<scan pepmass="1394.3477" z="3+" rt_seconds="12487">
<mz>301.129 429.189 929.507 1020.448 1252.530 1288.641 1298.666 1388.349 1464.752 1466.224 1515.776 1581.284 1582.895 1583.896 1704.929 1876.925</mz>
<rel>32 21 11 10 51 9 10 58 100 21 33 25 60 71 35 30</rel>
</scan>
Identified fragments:
  929.507 y9
  1704.929 y16
  1515.776 y29++
  1581.284 y30++ +M
  1876.925 y36++
  301.129 b2 +YH
  429.189 b3 +Q
  1020.448 b9
  1252.530 b11 +MT
  1388.349 precursor-H2O+++
Hits: {"YHQGFSSNVMTPGGEVHLAMAFN[+0.9840]PSHLEIVSPVVEGSVR": "doubtful, 35%", "YHQGFSSNVMTPGGEVHLAMAFNPSHLEIVSPVVEGSVR selected as M+1": "doubtful, 10%", "something unlisted": "tentative, 55%"}

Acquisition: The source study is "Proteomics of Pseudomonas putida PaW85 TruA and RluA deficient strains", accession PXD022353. Sample origin: Pseudomonas putida KT2440. Sample conditions: strain: PaW85 (KT2440 isogenic); material: whole cells; genotype: wild type; medium: M9 glucose + casamino acids; time: mid-log phase. Cleavage enzyme: trypsin. MS used: LTQ Orbitrap XL.